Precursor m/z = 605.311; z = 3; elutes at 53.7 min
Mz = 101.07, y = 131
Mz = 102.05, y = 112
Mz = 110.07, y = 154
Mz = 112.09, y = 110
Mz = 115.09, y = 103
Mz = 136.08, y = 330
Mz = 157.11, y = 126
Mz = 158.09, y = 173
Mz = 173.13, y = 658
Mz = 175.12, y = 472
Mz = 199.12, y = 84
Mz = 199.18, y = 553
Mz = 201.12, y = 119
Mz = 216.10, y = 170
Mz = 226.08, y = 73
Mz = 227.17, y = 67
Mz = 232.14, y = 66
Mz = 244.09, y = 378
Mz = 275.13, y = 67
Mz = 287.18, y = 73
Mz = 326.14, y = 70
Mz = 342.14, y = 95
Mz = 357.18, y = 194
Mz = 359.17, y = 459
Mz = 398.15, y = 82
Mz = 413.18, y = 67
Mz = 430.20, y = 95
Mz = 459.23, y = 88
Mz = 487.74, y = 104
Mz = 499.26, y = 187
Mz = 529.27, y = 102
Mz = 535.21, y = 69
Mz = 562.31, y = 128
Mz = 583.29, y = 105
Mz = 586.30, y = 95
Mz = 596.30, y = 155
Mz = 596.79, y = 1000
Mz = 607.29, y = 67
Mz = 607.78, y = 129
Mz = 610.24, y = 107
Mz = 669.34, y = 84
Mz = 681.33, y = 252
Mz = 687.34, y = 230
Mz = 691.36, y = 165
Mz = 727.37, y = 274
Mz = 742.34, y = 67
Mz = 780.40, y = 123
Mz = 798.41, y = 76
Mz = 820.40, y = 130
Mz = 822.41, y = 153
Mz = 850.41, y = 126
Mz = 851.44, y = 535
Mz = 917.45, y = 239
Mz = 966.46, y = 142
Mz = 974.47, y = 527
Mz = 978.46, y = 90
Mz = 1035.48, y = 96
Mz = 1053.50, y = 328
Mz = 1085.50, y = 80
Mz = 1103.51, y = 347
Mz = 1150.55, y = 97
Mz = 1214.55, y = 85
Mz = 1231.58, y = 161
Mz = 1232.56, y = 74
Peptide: LINELQEGPEEMQKR - near certain
Mods: none
Monoisotopic mass: 1812.9040 Da
Explained intensity: 35%
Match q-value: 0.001
Taxon: Haloferax volcanii
Precursor neutral mass: 1812.911 Da
Stretches of unproven order: N3-L5, M12-K14
Ion assignments: 101.07 (imm Q), 102.05 (imm E), 112.09 (imm R-NH3), 157.11 (y1-H2O), 158.09 (y1-NH3), 175.12 (y1), 199.18 (a2), 227.17 (b2), 357.18 (INE internal), 459.23 (y7++), 487.74 (y8++), 562.31 (y4), 607.29 (y10-H2O++), 607.78 (y10-NH3++), 691.36 (y5), 820.40 (y6), 917.45 (y7), 974.47 (y8), 1085.50 (y9-H2O), 1103.51 (y9), 1214.55 (y10-NH3), 1231.58 (y10)

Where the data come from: Biological source: Haloferax volcanii. Conditions of this sample: material: cytoplasmic extract, nickel affinity eluate; extract: His6-tag co-affinity isolation, tryptic digest. Protease used: trypsin. Setup: LTQ Orbitrap Velos, HCD.